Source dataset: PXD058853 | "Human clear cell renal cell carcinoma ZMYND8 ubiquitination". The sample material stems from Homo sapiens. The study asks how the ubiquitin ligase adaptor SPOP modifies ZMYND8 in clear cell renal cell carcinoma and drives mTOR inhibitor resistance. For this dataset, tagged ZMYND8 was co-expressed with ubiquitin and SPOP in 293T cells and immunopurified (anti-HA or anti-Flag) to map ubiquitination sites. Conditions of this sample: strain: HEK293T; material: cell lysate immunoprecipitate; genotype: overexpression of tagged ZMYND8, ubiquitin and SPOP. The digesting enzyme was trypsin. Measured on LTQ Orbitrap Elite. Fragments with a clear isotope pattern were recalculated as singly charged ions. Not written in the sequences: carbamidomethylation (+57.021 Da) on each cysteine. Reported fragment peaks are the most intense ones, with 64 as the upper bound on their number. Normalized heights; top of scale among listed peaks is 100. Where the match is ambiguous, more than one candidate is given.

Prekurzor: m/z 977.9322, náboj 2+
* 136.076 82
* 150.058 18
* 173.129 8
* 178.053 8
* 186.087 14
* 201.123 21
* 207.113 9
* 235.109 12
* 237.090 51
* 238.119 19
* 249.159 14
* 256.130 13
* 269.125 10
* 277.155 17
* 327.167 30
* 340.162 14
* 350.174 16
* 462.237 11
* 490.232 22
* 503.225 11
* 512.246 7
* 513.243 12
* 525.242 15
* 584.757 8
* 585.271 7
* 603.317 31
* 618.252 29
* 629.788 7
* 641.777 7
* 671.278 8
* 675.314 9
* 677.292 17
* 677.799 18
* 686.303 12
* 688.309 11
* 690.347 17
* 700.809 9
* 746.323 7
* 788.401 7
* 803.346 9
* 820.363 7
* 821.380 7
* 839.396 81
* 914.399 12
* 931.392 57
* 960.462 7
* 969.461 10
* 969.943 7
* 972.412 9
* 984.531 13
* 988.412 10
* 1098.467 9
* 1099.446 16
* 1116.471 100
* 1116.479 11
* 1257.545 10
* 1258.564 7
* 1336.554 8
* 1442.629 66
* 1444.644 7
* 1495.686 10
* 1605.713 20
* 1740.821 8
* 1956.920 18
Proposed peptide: GQPGNAYDGAGQPSAAYLSM
Estimated confidence: 0.99
Close rivals: none
Mods: none
Chemical formula: C83H123N23O30S
Monoisotopic mass: 1953.8527 Da
Mass error: -1.5 ppm
Intensity explained: 72%
Protein match: RNA-binding protein 14 (RBM14, Q96PK6)
Protein positions: 542-561
Species: Homo sapiens
Neutral mass: 1953.850 Da
Marked peaks: 150.058 (y1), 237.090 (y2), 350.174 (y3), 513.243 (y4), 839.396 (y8), 186.087 (b2), 340.162 (b4), 525.242 (b6), 688.309 (b7), 931.392 (b10), 988.412 (b11), 1116.471 (b12), 1442.629 (b16), 821.380 (y8-H2O), 671.278 (b7-NH3), 1098.467 (b12-H2O), 1099.446 (b12-NH3), 173.129 (internal LS-CO), 201.123 (internal LS), 207.113 (internal AY-CO), 235.109 (internal AY), 238.119 (internal PSA-H2O), 249.159 (internal YL-CO), 256.130 (internal PSA), 269.125 (internal PGN), 277.155 (internal YL), 327.167 (internal PSAA), 490.232 (internal PSAAY), 503.225 (internal PGNAY), 603.317 (internal PSAAYL), 618.252 (internal PGNAYD), 136.076 (imm Y)